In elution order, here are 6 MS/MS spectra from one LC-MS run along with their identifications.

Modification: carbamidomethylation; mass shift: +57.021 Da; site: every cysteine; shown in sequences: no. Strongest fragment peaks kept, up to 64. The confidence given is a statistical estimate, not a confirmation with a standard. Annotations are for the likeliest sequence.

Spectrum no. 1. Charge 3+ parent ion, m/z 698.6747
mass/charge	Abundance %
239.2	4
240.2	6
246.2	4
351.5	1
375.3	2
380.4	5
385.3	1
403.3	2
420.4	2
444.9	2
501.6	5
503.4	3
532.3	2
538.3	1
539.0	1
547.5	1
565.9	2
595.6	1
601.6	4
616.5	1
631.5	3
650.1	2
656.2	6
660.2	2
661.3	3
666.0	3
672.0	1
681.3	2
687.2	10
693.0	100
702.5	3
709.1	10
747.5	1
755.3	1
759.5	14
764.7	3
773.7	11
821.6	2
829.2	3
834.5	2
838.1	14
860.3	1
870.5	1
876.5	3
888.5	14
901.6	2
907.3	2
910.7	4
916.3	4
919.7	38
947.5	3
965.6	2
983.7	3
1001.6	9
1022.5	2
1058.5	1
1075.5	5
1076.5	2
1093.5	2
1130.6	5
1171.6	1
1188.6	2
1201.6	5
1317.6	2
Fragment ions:
246.2: y2
375.3: y3
503.4: y4
631.5: y5
702.5: y6
759.5: y7
380.4: y7++
888.5: y8
444.9: y8++
1001.6: y9
501.6: y9++
1130.6: y10
1201.6: y11
601.6: y11++
709.1: y13++
773.7: y14++
838.1: y15++
919.7: y16++
1093.5: b9
910.7: y16-H2O++
239.2: b2-H2O
240.2: b2-NH3
403.3: b3-NH3
532.3: b4-NH3
661.3: b5-NH3
876.5: b7-NH3
947.5: b8-NH3
1075.5: b9-H2O
693.0: precursor-H2O+++
Top hit: QKYEESQAELEGAQKEAR
How sure: 99%
Order not fixed by the main ion series: Q1-K2, S6-Q7, A17-R18

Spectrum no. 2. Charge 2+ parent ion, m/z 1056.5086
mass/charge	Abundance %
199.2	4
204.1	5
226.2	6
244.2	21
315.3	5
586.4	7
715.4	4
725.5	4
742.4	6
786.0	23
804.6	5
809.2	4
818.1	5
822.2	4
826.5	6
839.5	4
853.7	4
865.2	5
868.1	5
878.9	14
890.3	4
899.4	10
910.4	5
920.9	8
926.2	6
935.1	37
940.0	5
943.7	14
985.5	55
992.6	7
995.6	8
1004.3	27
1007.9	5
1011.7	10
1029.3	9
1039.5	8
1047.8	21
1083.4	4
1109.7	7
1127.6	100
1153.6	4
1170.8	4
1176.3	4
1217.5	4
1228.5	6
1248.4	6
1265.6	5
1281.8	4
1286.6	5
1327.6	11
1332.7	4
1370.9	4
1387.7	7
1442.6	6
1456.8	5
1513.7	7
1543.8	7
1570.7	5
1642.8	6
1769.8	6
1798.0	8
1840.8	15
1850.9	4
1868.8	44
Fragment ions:
244.2: y2
315.3: y3
725.5: y6
985.5: y8
1286.6: y11
1442.6: y12
1570.7: y13
786.0: y13++
878.9: y15++
943.7: y16++
826.5: b7
1127.6: b10
1387.7: b12
899.4: b15++
1868.8: b16
935.1: b16++
226.2: y2-H2O
1083.4: y9-NH3
995.6: b9-NH3
1456.8: b13-H2O
1850.9: b16-H2O
199.2: a2
1769.8: a15
1840.8: a16
1047.8: precursor-H2O++
Top hit: ILEADKRGEDPYSCYAPK
How sure: 99%
Order not fixed by the main ion series: A4-D5, G8-D10, P11-Y12, S13-Y15, P17-K18

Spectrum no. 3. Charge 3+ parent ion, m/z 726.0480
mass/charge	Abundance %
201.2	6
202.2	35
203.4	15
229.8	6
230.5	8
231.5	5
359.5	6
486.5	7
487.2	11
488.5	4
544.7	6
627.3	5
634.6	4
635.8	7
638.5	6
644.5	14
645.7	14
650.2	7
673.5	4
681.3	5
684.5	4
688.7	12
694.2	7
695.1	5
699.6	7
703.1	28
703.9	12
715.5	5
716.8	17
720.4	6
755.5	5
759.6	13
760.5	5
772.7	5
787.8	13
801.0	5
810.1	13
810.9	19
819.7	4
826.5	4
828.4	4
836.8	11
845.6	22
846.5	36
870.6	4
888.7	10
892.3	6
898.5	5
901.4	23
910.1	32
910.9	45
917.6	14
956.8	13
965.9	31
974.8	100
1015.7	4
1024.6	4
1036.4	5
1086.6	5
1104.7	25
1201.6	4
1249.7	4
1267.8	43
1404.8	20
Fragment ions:
645.7: y5
716.8: y6
787.8: y7
888.7: y8
488.5: y9++
1104.7: y10
1267.8: y11
634.6: y11++
1404.8: y12
703.1: y12++
759.6: y13++
810.1: y14++
845.6: y15++
910.1: y16++
974.8: y17++
650.2: y17+++
487.2: b4
1201.6: b10
1015.7: b18++
699.6: y6-NH3
870.6: y8-H2O
801.0: y14-H2O++
635.8: b11-H2O++
201.2: a2
901.4: y16-H2O++ or y16-NH3++
720.4: precursor-H2O+++
Top hit: DLEEATLHYESTAATLRKK
How sure: 99%
Order not fixed by the main ion series: D1-L2, T15-K18

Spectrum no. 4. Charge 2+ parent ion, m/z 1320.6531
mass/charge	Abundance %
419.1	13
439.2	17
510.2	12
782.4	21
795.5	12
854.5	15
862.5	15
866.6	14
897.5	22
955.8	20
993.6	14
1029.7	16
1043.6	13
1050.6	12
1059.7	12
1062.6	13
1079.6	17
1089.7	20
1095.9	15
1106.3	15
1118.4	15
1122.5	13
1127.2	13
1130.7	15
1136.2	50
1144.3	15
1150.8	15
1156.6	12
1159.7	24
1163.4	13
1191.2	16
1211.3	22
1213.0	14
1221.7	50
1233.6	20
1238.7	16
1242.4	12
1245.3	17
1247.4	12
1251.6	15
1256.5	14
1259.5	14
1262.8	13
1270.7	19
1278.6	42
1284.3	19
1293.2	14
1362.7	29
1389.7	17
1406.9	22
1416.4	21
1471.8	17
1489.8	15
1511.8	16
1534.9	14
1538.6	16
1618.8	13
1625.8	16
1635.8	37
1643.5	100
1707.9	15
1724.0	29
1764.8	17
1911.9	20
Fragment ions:
782.4: y6
897.5: y7
1221.7: y10
1278.6: y11
1406.9: y12
1764.8: y15
1911.9: y16
1136.2: y19++
1362.7: b12
1618.8: y14-H2O
Top hit: VVGNPFDFKTEQGPQVDESQYKK
How sure: 90%
Order not fixed by the main ion series: V1-N4, P5-D7, K9-E11, P14-V16, E18-K23

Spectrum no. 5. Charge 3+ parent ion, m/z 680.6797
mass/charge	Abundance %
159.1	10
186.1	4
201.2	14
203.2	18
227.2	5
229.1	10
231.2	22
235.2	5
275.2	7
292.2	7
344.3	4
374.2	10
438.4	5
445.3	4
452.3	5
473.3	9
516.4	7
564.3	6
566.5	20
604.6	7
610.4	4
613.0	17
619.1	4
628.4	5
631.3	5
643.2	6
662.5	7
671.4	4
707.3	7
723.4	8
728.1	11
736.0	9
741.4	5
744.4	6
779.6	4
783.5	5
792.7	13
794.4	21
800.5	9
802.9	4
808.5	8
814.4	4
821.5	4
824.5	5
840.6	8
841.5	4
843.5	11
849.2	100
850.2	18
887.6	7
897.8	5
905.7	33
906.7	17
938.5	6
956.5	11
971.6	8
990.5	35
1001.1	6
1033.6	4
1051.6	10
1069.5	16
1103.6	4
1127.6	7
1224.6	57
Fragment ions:
794.4: y6
990.5: y8
1127.6: y9
564.3: y9++
1224.6: y10
613.0: y10++
662.5: y11++
736.0: y12++
800.5: y13++
849.2: y14++
566.5: y14+++
905.7: y15++
231.2: b2
344.3: b3
728.1: b13-H2O++
203.2: a2 or y3++
Top hit: MVIPEFVPHPVPEYTER
How sure: 99%
Order not fixed by the main ion series: M1-V2, P10-V11, P12-R17

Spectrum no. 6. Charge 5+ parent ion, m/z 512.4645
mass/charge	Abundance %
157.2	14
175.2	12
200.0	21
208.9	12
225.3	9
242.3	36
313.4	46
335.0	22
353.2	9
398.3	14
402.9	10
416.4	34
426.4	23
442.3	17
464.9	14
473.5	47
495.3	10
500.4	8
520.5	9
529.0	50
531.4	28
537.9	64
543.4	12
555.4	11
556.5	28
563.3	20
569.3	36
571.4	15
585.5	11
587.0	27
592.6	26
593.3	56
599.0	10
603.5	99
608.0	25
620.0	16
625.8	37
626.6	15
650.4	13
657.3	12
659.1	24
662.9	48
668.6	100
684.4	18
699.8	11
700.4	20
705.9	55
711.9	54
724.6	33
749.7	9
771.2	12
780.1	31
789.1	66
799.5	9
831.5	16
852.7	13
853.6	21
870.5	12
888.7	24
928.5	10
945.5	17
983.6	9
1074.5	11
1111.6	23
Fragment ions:
175.2: y1
416.4: y3
208.9: y3++
531.4: y4
335.0: y5++
831.5: y6
945.5: y7
473.5: y7++
1074.5: y8
537.9: y8++
603.5: y9++
724.6: y11++
789.1: y12++
569.3: y13+++
888.7: y14++
625.8: y15+++
711.9: y17+++
242.3: b2
313.4: b3
426.4: b4
555.4: b5
684.4: b6
556.5: b10++
659.1: y10-H2O++
225.3: b2-NH3
157.2: y1-H2O or b3++
398.3: a4 or y3-H2O
668.6: y5 or b12-H2O++
Top hit: IQAIEEVAKELEMENYHDIKR
How sure: 99%
Order not fixed by the main ion series: I1-Q2, L11-E12, I19-K20

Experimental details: Organism: Pogona vitticeps. The study profiles transcriptome and proteome changes across the hibernation season in a reptile, the central bearded dragon. Brain, heart and skeletal muscle were taken from three male animals per time point; proteomics compared late hibernation with 2 months post-arousal using label-free quantification. Cleaved with trypsin. The mass spectrometer was Orbitrap Fusion Lumos. Fragment tolerance: 0.5 m/z.